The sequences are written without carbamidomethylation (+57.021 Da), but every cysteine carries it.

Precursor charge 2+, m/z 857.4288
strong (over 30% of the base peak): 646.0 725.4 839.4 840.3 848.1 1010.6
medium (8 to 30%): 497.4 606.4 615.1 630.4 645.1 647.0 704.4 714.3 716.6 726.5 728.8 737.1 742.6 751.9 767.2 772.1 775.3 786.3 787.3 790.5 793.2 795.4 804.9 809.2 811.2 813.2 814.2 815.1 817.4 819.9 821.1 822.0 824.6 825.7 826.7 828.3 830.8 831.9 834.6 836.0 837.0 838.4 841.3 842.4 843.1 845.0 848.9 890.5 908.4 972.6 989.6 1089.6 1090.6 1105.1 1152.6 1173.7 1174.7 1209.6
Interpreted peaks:
725.4: y6
824.6: y7
1010.6: y9
1173.7: y10
704.4: b7
890.5: b9
989.6: b10
972.6: b10-NH3
848.1: parent-H2O++
726.5: y6 iso1
825.7: y7 iso1
1174.7: y10 iso1
Best match: AAALDVYN[+0.9840]AVSTSFQR (confidence 0.60); or none of these (confidence 0.40)
Observed mass: 1712.843 Da

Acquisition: Sampled organism(s): Homo sapiens. Sample conditions: strain: HEK293T; material: nuclear extract; treatment: bait Strep-tagII-ATAD5; extract: Strep-Tactin pull-down. Digestion was done with trypsin. The peptide ions were fragmented by CID; the mass spectrometer was Orbitrap Fusion Lumos. Fragment masses are of low resolution, good to about 0.5 m/z.